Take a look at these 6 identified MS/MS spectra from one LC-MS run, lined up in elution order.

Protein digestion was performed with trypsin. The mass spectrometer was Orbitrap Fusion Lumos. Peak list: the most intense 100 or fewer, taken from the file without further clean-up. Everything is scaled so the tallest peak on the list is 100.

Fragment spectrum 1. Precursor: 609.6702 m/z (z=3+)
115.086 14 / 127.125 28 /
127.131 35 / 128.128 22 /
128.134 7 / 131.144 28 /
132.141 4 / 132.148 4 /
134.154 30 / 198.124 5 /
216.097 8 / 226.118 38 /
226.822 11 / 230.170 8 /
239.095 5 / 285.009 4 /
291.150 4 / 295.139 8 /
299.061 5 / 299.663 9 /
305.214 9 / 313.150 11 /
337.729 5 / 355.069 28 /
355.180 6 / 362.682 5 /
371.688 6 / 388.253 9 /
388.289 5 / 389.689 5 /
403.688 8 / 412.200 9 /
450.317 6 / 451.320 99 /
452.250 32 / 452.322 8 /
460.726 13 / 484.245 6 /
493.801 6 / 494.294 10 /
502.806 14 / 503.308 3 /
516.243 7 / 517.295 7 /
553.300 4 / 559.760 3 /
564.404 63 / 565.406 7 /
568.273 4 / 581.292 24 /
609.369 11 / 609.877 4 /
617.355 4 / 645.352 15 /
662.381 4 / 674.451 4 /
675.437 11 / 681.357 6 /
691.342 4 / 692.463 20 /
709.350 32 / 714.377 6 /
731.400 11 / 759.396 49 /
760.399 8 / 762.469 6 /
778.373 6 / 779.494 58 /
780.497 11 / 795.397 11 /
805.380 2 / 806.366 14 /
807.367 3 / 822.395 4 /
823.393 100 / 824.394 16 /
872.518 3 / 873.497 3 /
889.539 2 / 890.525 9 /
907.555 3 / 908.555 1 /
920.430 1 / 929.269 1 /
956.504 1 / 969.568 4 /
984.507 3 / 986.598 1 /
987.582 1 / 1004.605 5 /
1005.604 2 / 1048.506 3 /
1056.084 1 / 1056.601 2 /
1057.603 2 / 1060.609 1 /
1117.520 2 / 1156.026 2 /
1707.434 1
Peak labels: reporter ion = 127.125, reporter ion = 127.131, reporter ion = 128.128, reporter ion = 128.134, reporter ion = 131.144, reporter ion = 132.141, reporter ion = 132.148, reporter ion = 134.154, internal PQ-CO = 198.124, internal QS = 216.097, internal PQ = 226.118, internal PQS-H2O = 295.139, cleaved tag = 305.214, internal PQS = 313.150, y1+ = 451.320, b1+ = 452.250, y1+ iso1 = 452.322, y6-H2O++ = 493.801, y6-NH3++ = 494.294, y6++ = 502.806, y6++ iso1 = 503.308, b2-CH4SO+ = 517.295, a2+ = 553.300, y2+ = 564.404, y2+ iso1 = 565.406, b2+ = 581.292, b3-CH4SO+ = 645.352, y3-H2O+ = 674.451, y3-NH3+ = 675.437, a3+ = 681.357, b3-H2O+ = 691.342, y3+ = 692.463, b3+ = 709.350, b4-CH4SO+ = 759.396, b4-CH4SO+ iso1 = 760.399, y4-NH3+ = 762.469, y4+ = 779.494, y4+ iso1 = 780.497, a4+ = 795.397, b4-H2O+ = 805.380, b4-NH3+ = 806.366, b4-NH3+ iso1 = 807.367, b4+ = 823.393, b4+ iso1 = 824.394, y5-H2O+ = 889.539, y5-NH3+ = 890.525, y5+ = 907.555, y5+ iso1 = 908.555, b6-CH4SO+ = 984.507, y6-H2O+ = 986.598, y6-NH3+ = 987.582, y6+ = 1004.605, y6+ iso1 = 1005.604, b6+ = 1048.506, b7-H2O+ = 1117.520
Peptide call: [TMTpro]-M[Oxidation]EQNPQSQLK[TMTpro] (0.99)
Bond coverage: 9 of 9

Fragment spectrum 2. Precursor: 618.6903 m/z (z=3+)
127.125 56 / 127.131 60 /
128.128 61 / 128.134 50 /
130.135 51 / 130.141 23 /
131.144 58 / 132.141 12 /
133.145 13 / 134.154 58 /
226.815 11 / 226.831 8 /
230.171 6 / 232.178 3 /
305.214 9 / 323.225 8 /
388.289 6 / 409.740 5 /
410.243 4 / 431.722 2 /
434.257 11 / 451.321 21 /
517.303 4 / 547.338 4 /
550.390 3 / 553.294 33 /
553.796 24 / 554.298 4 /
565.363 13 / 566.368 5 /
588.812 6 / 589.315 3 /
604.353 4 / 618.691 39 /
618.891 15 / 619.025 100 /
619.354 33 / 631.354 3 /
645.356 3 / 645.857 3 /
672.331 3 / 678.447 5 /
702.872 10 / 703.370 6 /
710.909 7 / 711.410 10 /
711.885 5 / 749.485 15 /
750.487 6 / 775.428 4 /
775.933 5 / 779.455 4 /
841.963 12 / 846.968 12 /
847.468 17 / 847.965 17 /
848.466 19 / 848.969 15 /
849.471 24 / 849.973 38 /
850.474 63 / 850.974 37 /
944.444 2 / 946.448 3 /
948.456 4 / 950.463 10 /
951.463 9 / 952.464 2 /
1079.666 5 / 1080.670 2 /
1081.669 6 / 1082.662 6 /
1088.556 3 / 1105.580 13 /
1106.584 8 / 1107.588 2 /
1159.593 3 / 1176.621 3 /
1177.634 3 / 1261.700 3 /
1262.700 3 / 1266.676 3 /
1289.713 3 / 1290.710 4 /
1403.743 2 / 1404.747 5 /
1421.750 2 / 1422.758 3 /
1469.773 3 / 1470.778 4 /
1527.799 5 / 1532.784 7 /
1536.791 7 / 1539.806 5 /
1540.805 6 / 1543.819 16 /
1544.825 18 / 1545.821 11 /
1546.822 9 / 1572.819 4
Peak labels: reporter ion = 127.125, reporter ion = 127.131, reporter ion = 128.128, reporter ion = 128.134, reporter ion = 130.135, reporter ion = 130.141, reporter ion = 131.144, reporter ion = 132.141, reporter ion = 133.145, reporter ion = 134.154, cleaved tag = 305.214, b4++ = 409.740, b4++ iso1 = 410.243, b1+ = 434.257, y1+ = 451.321, b2+ = 547.338, b7++ = 553.294, b7++ iso1 = 553.796, b7++ iso2 = 554.298, y2+ = 565.363, y2+ iso1 = 566.368, b8++ = 588.812, b8++ iso1 = 589.315, precursor+++ = 618.691, b9++ = 645.356, b9++ iso1 = 645.857, y3+ = 678.447, y10++ = 710.909, y10++ iso1 = 711.410, y4+ = 749.485, y4+ iso1 = 750.487, b7-NH3+ = 1088.556, b7+ = 1105.580, b7+ iso1 = 1106.584, b7+ iso2 = 1107.588, b8-NH3+ = 1159.593, b8+ = 1176.621, b8+ iso1 = 1177.634, a9+ = 1261.700, a9+ iso1 = 1262.700, b9+ = 1289.713, y9-NH3+ = 1290.710, b10+ = 1403.743
Peptide call: [TMTpro]-EIRDTADALNK[TMTpro] (0.99)
Bond coverage: 7 of 10

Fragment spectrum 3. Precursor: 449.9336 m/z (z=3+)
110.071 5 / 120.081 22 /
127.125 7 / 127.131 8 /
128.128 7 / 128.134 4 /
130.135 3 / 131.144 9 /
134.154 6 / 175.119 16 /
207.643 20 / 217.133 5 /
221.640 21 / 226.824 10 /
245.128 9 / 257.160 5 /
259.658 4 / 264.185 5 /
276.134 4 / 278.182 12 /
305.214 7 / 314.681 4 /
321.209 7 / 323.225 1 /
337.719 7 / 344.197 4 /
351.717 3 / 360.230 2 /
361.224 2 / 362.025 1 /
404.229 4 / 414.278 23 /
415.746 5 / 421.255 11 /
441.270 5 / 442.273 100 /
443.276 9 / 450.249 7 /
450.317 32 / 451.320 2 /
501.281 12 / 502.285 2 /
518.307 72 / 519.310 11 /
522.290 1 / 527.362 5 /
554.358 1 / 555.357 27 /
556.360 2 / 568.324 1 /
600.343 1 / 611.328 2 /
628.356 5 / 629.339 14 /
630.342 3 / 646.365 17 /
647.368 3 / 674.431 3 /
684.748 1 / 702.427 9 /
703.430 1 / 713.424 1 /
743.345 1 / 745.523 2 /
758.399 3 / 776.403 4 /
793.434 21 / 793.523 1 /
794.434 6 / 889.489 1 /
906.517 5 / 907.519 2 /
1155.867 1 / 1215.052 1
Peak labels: imm(H) = 110.071, imm(F) = 120.081, reporter ion = 127.125, reporter ion = 127.131, reporter ion = 128.128, reporter ion = 128.134, reporter ion = 130.135, reporter ion = 131.144, reporter ion = 134.154, y1+ = 175.119, internal PF-CO = 217.133, b1++ = 221.640, internal PF = 245.128, y2-NH3+ = 257.160, y4++ = 259.658, internal FQ = 276.134, b2++ = 278.182, cleaved tag = 305.214, internal PFV = 344.197, b3++ = 351.717, y3-NH3+ = 404.229, a1+ = 414.278, b4++ = 415.746, y3+ = 421.255, b1+ = 442.273, b1+ iso1 = 443.276, y4-NH3+ = 501.281, y4-NH3+ iso1 = 502.285, y4+ = 518.307, y4+ iso1 = 519.310, a2+ = 527.362, b2+ = 555.357, b2+ iso1 = 556.360, y5-NH3+ = 629.339, y5-NH3+ iso1 = 630.342, y5+ = 646.365, y5+ iso1 = 647.368, a3+ = 674.431, b3+ = 702.427, b3+ iso1 = 703.430, y6-NH3+ = 776.403, y6+ = 793.434, y6+ iso1 = 794.434, y7-NH3+ = 889.489, y7+ = 906.517, y7+ iso1 = 907.519
Peptide call: [TMTpro]-HLFQPFVR (0.99)
Bond coverage: 6 of 7

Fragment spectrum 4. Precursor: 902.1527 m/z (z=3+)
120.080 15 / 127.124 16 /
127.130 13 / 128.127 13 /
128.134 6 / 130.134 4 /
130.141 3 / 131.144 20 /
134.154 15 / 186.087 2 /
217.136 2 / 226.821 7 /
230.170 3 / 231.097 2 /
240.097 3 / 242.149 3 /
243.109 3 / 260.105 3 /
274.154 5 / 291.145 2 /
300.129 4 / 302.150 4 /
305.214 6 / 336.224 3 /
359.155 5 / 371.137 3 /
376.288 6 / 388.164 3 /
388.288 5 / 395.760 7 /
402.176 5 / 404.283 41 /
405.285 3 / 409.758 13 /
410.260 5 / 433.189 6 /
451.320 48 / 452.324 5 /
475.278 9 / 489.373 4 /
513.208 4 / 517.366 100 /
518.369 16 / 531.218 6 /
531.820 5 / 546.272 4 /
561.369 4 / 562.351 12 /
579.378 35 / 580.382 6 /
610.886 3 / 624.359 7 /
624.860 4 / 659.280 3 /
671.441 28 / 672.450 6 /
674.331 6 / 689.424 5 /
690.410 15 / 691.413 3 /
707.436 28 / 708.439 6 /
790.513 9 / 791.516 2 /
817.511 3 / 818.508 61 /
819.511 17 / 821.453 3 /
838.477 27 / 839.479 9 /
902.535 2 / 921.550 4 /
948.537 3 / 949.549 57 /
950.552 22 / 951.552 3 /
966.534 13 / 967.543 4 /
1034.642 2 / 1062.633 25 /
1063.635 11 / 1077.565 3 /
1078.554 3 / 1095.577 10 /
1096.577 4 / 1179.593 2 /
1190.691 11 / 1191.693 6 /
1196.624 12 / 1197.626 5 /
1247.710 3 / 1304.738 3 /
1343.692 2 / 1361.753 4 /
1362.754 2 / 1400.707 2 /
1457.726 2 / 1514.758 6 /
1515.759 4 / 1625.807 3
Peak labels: imm(F) = 120.080, reporter ion = 127.124, reporter ion = 127.130, reporter ion = 128.127, reporter ion = 128.134, reporter ion = 130.134, reporter ion = 130.141, reporter ion = 131.144, reporter ion = 134.154, internal QG = 186.087, internal TE = 231.097, internal IQ = 242.149, internal QGG = 243.109, internal QM = 260.105, internal QGGG = 300.129, internal PGF = 302.150, cleaved tag = 305.214, internal TEQ = 359.155, a1+ = 376.288, internal QMQ = 388.164, b1+ = 404.283, b1+ iso1 = 405.285, internal PGFM = 433.189, y1+ = 451.320, y1+ iso1 = 452.324, a2+ = 489.373, b2+ = 517.366, b2+ iso1 = 518.369, internal PGFMI = 546.272, y2-H2O+ = 561.369, y2-NH3+ = 562.351, y2+ = 579.378, y2+ iso1 = 580.382, b4+ = 671.441, b4+ iso1 = 672.450, internal PGFMIQ = 674.331, y3-H2O+ = 689.424, y3-NH3+ = 690.410, y3-NH3+ iso1 = 691.413, y3+ = 707.436, y3+ iso1 = 708.439, a5+ = 790.513, a5+ iso1 = 791.516, b5+ = 818.508, b5+ iso1 = 819.511, y4-NH3+ = 821.453, y4+ = 838.477, y4+ iso1 = 839.479, a6+ = 921.550, b6+ = 949.549, b6+ iso1 = 950.552, b6+ iso2 = 951.552, y5+ = 966.534, y5+ iso1 = 967.543, a7+ = 1034.642, b7+ = 1062.633, b7+ iso1 = 1063.635, y6-H2O+ = 1077.565, y6-NH3+ = 1078.554, y6+ = 1095.577, y6+ iso1 = 1096.577, y7-NH3+ = 1179.593, b8+ = 1190.691, b8+ iso1 = 1191.693, y7+ = 1196.624, y7+ iso1 = 1197.626, b9+ = 1247.710, b10+ = 1304.738, y8+ = 1343.692, b11+ = 1361.753, b11+ iso1 = 1362.754, y9+ = 1400.707, y10+ = 1457.726, y11+ = 1514.758, y11+ iso1 = 1515.759
Peptide call: [TMTpro]-VIPGFMIQGGGFTEQMQQK[TMTpro] (0.99)
Bond coverage: 17 of 18

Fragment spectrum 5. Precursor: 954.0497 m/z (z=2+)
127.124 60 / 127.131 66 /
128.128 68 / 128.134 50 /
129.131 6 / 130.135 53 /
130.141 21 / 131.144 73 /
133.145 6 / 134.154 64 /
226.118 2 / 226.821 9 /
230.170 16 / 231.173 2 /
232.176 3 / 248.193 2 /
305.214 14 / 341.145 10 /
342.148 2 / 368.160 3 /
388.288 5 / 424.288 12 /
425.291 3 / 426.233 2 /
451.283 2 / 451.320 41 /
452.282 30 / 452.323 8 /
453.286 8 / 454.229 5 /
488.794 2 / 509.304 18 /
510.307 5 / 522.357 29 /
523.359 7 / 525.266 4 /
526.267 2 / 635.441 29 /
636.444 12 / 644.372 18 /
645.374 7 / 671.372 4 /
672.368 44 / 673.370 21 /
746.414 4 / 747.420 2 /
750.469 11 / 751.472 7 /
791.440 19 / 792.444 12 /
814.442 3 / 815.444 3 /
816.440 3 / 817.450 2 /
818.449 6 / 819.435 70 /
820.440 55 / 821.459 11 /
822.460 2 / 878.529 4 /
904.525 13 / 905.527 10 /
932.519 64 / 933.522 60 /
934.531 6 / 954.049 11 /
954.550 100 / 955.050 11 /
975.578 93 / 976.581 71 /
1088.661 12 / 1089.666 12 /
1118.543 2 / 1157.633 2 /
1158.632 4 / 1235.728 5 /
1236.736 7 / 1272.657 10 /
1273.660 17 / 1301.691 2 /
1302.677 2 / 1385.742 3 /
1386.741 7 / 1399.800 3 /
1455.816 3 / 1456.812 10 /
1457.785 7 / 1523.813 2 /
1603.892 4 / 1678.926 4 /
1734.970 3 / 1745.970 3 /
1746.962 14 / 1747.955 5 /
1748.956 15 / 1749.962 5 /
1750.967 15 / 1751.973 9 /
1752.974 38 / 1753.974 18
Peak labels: reporter ion = 127.124, reporter ion = 127.131, reporter ion = 128.128, reporter ion = 128.134, reporter ion = 129.131, reporter ion = 130.135, reporter ion = 130.141, reporter ion = 131.144, reporter ion = 133.145, reporter ion = 134.154, internal PQ = 226.118, cleaved tag = 305.214, internal PQD = 341.145, internal PQD iso1 = 342.148, internal GYF = 368.160, a1+ = 424.288, a1+ iso1 = 425.291, y1+ = 451.320, b1+ = 452.282, y1+ iso1 = 452.323, b1+ iso1 = 453.286, internal LPQD = 454.229, b2+ = 509.304, b2+ iso1 = 510.307, y2+ = 522.357, y2+ iso1 = 523.359, internal PQDLA = 525.266, internal PQDLA iso1 = 526.267, y3+ = 635.441, y3+ iso1 = 636.444, a3+ = 644.372, a3+ iso1 = 645.374, b3+ = 672.368, b3+ iso1 = 673.370, y4+ = 750.469, y4+ iso1 = 751.472, a4+ = 791.440, a4+ iso1 = 792.444, b4+ = 819.435, b4+ iso1 = 820.440, y5+ = 878.529, a5+ = 904.525, a5+ iso1 = 905.527, b5+ = 932.519, b5+ iso1 = 933.522, b5+ iso2 = 934.531, precursor++ = 954.049, y6+ = 975.578, y6+ iso1 = 976.581, y7+ = 1088.661, y7+ iso1 = 1089.666, b7+ = 1157.633, y8+ = 1235.728, y8+ iso1 = 1236.736, b8+ = 1272.657, b9+ = 1385.742, y10+ = 1455.816
Peptide call: [TMTpro]-FGYFLPQDLAK[TMTpro] (0.99)
Bond coverage: 10 of 10

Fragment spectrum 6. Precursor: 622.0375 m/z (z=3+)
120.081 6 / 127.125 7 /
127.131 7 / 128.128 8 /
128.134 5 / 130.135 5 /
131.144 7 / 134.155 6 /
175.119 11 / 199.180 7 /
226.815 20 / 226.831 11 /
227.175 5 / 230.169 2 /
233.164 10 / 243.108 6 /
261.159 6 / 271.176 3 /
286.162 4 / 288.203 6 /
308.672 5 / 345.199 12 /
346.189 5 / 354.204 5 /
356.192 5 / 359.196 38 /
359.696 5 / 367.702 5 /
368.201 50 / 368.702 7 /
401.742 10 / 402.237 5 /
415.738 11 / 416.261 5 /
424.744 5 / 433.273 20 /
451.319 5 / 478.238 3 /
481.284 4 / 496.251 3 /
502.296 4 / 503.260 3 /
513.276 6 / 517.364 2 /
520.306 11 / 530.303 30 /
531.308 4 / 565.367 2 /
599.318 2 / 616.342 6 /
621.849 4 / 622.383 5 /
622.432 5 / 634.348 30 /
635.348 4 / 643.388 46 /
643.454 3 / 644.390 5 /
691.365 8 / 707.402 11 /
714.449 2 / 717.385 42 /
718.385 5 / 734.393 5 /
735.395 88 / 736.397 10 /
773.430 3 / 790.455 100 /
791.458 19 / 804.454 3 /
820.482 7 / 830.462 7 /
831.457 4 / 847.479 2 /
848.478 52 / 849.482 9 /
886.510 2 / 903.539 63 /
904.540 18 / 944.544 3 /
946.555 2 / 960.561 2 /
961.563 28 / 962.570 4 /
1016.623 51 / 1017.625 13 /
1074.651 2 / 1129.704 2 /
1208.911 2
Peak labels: imm(F) = 120.081, reporter ion = 127.125, reporter ion = 127.131, reporter ion = 128.128, reporter ion = 128.134, reporter ion = 130.135, reporter ion = 131.144, reporter ion = 134.155, y1+ = 175.119, internal LL-CO = 199.180, internal LL = 227.175, internal IF-CO = 233.164, internal NQ = 243.108, internal IF = 261.159, y2-NH3+ = 271.176, y2+ = 288.203, internal INQ = 356.192, y3+ = 416.261, b1+ = 433.273, b2-H2O+ = 502.296, internal FINQ = 503.260, y4-NH3+ = 513.276, b2+ = 520.306, y4+ = 530.303, y4+ iso1 = 531.308, b3-H2O+ = 616.342, b3+ = 634.348, b3+ iso1 = 635.348, y5+ = 643.388, y5+ iso1 = 644.390, a4+ = 707.402, b4-H2O+ = 717.385, b4-H2O+ iso1 = 718.385, b4+ = 735.395, b4+ iso1 = 736.397, y6-NH3+ = 773.430, y6+ = 790.455, y6+ iso1 = 791.458, a5+ = 820.482, b5-H2O+ = 830.462, b5+ = 848.478, b5+ iso1 = 849.482, y7-NH3+ = 886.510, y7+ = 903.539, y7+ iso1 = 904.540, b6-NH3+ = 944.544, b6+ = 961.563, b6+ iso1 = 962.570, y8+ = 1016.623, y8+ iso1 = 1017.625, b7+ = 1074.651, y9+ = 1129.704
Peptide call: [TMTpro]-QSNTLLIFINQIR (0.99)
Bond coverage: 12 of 12